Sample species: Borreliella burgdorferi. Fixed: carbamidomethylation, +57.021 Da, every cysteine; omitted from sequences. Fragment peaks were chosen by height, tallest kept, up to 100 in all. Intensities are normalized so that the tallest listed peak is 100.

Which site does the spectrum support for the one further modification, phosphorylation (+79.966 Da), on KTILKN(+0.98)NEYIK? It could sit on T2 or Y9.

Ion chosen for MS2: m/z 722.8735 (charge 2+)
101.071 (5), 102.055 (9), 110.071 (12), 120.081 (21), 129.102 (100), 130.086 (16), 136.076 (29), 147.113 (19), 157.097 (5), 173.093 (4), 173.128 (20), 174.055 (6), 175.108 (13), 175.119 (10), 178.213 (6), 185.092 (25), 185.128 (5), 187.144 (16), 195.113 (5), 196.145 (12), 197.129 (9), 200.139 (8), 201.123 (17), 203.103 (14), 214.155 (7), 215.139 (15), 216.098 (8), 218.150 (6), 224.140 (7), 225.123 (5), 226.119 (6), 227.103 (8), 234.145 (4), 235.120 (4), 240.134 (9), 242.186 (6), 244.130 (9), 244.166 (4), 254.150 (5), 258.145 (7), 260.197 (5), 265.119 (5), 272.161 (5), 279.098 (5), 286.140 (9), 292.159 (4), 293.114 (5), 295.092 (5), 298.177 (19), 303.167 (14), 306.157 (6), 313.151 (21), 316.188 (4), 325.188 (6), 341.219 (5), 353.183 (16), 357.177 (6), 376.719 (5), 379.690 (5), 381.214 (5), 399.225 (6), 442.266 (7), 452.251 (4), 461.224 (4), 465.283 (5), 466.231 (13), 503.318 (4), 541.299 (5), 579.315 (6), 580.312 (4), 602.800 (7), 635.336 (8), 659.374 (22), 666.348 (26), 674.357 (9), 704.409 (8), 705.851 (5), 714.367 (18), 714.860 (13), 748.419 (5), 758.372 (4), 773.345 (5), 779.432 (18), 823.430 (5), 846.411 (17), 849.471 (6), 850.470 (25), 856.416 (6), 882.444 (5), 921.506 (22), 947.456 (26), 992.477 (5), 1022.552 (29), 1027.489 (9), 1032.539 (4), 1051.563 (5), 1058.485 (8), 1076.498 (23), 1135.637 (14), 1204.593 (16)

T2 is the modified position, so the peptide reads KT(+79.97)ILKN(+0.98)NEYIK. With the modification on T2 there is a fit to y5 at 666.348, y8 at 1022.552 and y9 at 1135.637; with it on Y9 there is not.

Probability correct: 95%
Peaks accounted for:
immonium E	102.06
y1-H2O	129.10
y1-NH3	130.09
immonium Y	136.08
y1	147.11
y2-H2O	242.19
y2	260.20
b6-H3PO4²⁺	341.22
y5	666.35
precursor-NH3²⁺	714.37
precursor-NH3²⁺+i	714.86
y8	1022.55
y9	1135.64